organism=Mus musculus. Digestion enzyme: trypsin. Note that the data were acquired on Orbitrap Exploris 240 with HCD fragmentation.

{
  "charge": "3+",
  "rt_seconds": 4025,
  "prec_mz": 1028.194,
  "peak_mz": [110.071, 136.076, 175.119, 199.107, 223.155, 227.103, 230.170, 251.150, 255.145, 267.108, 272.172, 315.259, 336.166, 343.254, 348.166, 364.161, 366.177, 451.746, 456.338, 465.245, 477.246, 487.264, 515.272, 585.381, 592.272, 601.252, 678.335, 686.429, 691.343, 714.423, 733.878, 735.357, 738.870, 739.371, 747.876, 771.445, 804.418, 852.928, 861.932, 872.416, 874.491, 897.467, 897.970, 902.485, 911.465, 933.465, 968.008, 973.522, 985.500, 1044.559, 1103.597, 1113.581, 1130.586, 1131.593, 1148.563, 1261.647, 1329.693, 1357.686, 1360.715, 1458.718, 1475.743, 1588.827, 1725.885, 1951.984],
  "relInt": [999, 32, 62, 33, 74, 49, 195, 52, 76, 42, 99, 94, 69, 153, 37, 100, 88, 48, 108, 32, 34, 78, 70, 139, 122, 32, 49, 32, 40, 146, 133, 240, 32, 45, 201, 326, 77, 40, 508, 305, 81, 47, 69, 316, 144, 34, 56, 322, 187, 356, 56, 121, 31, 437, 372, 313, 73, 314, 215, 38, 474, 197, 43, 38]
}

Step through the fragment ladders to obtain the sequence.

Neutral mass 3081.560 Da (precursor m/z 1028.194, 3+).

The y series is read from the C-terminus and starts from water plus a proton (19.018):
y1 175.119: +156.101 = R
y2 272.172: +97.053 = P
y4 515.272: +243.100 = a mass that would fit D + Q, or E + N, or G + W
y5 678.335: +163.063 = Y
y6 735.357: +57.022 = G
y7 872.416: +137.059 = H
y8 985.500: +113.084 = L/I
y9 1148.563: +163.063 = Y
y10 1261.647: +113.084 = L/I
y11 1360.715: +99.068 = V
y12 1475.743: +115.028 = D
y13 1588.827: +113.084 = L/I
y14 1725.885: +137.058 = H
y16 1951.984: +226.099 = a mass that would fit E + P
Going from the last y ion to the whole peptide (MH+): 1130.58 = a stretch that the mass alone does not identify

Here is the b series, read from the N-terminus and starting from a proton (1.007):
b1 343.254: +342.247 = L/I with the terminal +229.16
b2 456.338: +113.084 = L/I
b3 585.381: +129.043 = E
b4 714.423: +129.042 = E
b5 771.445: +57.022 = G
b6 902.485: +131.040 = M
b7 973.522: +71.037 = A
b8 1044.559: +71.037 = A
b9 1131.593: +87.034 = S
b11 1357.686: +226.093 = a mass that would fit E + P

Sequence with mass gaps: [+229.1629]-LLEEGMAAS<gap 226.093>HLDVLYLHGY<gap 243.100>PR. Any L could be I.

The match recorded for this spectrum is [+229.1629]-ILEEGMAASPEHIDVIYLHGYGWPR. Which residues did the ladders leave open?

PE weighs 226.095, for the gap of 226.093.
GW weighs 243.101, for the gap of 243.100.
The whole peptide comes to 3081.559 Da, against 3081.560 measured.

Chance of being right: 99%
Annotated peaks: 110.071 (Imm-H), 136.076 (Imm-Y), 175.119 (y1), 199.107 (int PE-CO), 223.155 (int HI-CO), 227.103 (int PE), 230.170 (intact tag), 251.150 (int HI), 255.145 (y2-NH3), 267.108 (int EH), 272.172 (y2), 315.259 (a1), 343.254 (b1), 364.161 (int PEH), 366.177 (int HID), 456.338 (b2), 465.245 (int HIDV), 477.246 (int PEHI), 515.272 (y4), 585.381 (b3), 592.272 (int PEHID), 678.335 (y5), 686.429 (a4), 691.343 (int PEHIDV), 714.423 (b4), 735.357 (y6), 738.870 (b12-H2O²⁺), 739.371 (b12-H2O²⁺+i), 747.876 (b12²⁺), 771.445 (b5), 804.418 (b13²⁺), 852.928 (b14-H2O²⁺), 861.932 (b14²⁺), 872.416 (y7), 874.491 (a6), 902.485 (b6), 911.465 (b15²⁺), 968.008 (b16²⁺), 973.522 (b7), 985.500 (y8), 1044.559 (b8), 1103.597 (a9), 1113.581 (b9-H2O), 1131.593 (b9), 1148.563 (y9), 1261.647 (y10), 1329.693 (a11), 1357.686 (b11), 1360.715 (y11), 1458.718 (y12-NH3), 1475.743 (y12), 1588.827 (y13), 1725.885 (y14), 1951.984 (y16)